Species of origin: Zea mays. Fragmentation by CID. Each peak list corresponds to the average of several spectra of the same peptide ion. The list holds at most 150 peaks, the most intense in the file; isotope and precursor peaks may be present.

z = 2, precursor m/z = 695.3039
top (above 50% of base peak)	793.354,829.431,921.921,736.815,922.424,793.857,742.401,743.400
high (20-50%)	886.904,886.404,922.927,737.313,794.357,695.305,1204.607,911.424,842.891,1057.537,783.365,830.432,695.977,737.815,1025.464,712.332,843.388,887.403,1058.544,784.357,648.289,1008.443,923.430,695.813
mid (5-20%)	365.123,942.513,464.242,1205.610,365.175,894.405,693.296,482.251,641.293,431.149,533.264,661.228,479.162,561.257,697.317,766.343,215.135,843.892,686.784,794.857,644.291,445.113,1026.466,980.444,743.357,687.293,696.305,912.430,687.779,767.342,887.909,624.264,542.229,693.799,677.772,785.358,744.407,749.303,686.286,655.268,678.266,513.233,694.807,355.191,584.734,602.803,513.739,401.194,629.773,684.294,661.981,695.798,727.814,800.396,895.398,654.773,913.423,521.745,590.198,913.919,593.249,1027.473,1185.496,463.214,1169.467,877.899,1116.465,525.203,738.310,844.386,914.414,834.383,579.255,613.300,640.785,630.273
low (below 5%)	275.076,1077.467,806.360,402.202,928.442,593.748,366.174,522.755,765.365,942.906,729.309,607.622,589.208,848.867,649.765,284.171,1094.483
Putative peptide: QEFHVAAQNC[+57.0215]W
P(correct): 99%
Modifications: carbamidomethylation on C10 | Molecular formula: C61H84N18O18S | Calculated mass: 1388.5932 Da | Protein: Triosephosphate isomerase, cytosolic (P12863) | Position in protein: 58-68 | Order taken from the database: Q1-H4
Annotated peaks: 365.123 y2; 479.162 y3; 513.233 b9++; 513.739 b9++ isotope; 525.203 b4-NH3; 542.229 b4; 584.734 b10-NH3++; 589.208 y4-H2O; 590.198 y4-NH3; 593.249 b10++; 593.748 b10++ isotope; 613.300 a5; 624.264 b5-NH3; 641.293 b5; 661.228 y5-NH3; 678.266 y5; 686.286 prec-H2O++; 686.784 prec-NH3++; 687.293 prec-NH3++ isotope; 712.332 b6; 749.303 y6; 765.365 b7-H2O; 766.343 b7-NH3; 767.342 b7-NH3 isotope; 783.365 b7; 784.357 b7 isotope; 785.358 b7 2nd isotope; 894.405 b8-NH3; 895.398 b8-NH3 isotope; 911.424 b8; 912.430 b8 isotope; 913.423 b8 2nd isotope; 914.414 b8 3rd isotope; 1008.443 b9-NH3; 1025.464 b9; 1026.466 b9 isotope; 1027.473 b9 2nd isotope; 1185.496 b10